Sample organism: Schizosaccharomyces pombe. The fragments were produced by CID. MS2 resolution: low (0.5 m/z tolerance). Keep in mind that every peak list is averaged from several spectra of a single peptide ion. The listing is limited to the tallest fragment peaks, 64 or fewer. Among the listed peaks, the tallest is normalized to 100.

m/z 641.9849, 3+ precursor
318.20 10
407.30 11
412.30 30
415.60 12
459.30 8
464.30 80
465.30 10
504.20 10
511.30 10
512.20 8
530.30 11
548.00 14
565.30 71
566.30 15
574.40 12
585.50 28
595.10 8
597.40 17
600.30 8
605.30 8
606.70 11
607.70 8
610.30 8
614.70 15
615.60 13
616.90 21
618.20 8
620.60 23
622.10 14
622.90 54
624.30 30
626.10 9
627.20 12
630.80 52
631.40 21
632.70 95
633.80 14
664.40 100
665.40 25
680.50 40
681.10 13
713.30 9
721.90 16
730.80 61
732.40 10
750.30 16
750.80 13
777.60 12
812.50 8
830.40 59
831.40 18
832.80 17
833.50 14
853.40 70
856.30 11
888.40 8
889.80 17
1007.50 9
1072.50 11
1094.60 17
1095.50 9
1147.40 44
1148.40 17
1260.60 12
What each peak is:
407.30 y3 +M(ox)IK
464.30 y4 +G
565.30 y5 +T
664.40 y6 +V
777.60 y7 +I
1007.50 y9 +DD
1094.60 y10 +S
548.00 y10^2+
597.40 y11^2+ +V
504.20 b4
618.20 b6 +GG
830.40 b8 +LV
459.30 b9^2+ +S
1147.40 b11 +DD
574.40 b11^2+
1260.60 b12 +I
630.80 b12^2+
680.50 b13^2+ +V
730.80 b14^2+ +T
600.30 b6-18
713.30 b7-18
812.50 b8-18
721.90 b14-18^2+
832.80 b16^2+ or y16^2+
465.30 y4 13C
566.30 y5 13C
665.40 y6 13C
831.40 b8 13C
1095.50 y10 13C
1148.40 b11 13C
Suggested sequence: IM(ox)DQGGLVSDDIVTGM(ox)IK 99%
Modified residues: oxidation on M2 and oxidation on M16 | Elemental formula: C80H138N20O30S2 | Monoisotopic mass: 1922.9329 Da | Cleavages seen: 10 of 17 | Protein: Adenylate kinase (adk1, P33075)